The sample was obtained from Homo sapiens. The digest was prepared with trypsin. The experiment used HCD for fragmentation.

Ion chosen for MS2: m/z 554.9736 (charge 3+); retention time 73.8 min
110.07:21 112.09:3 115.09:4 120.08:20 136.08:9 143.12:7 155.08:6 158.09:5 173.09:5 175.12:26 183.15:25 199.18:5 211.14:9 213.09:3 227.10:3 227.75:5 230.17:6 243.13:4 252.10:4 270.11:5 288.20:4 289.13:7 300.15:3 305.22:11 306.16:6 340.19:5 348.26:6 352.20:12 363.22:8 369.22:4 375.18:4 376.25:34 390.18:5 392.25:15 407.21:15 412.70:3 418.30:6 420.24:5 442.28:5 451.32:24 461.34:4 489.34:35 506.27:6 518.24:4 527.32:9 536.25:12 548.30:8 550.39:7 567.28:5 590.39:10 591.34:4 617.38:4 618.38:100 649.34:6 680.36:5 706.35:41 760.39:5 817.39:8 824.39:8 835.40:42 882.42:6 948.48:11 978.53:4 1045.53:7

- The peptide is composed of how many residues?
  Peptide length = 12 residues.

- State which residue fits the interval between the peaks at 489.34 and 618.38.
  For a gap of 129.04, the match is glutamate (E), with residue mass 129.04.

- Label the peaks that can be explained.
  y1+ at 175.12, y2+ at 306.16, y3+ at 407.21, y4+ at 536.25, y5+ at 649.34, y6+ at 706.35, y7+ at 835.40, y8+ at 948.48, y9+ at 1045.53, b1+ at 376.25, b2+ at 489.34, b3+ at 618.38, y1-NH3+ at 158.09, y2-NH3+ at 289.13, y3-NH3+ at 390.18, y4-H2O+ at 518.24, y7-H2O+ at 817.39, a1+ at 348.26, a2+ at 461.34, a3+ at 590.39, internal PL-CO at 183.15, internal PL at 211.14, internal EP at 227.10, internal LE at 243.13, internal LEG at 300.15, internal LEP at 340.19, R-NH3 immonium at 112.09, tag ion at 305.22

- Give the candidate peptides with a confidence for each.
  #1 (tmtpro)-ALEPLEGLETMR, 0.99

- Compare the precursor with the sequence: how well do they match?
  The expected m/z is 554.9734, making the error +0.4 ppm.

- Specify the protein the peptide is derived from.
  DNA-3-methyladenine glycosylase (MPG, P29372), residues 183 to 194.

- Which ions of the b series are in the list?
  b1, b2 and b3.

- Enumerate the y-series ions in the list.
  y1, y2, y3, y4, y5, y6, y7, y8 and y9.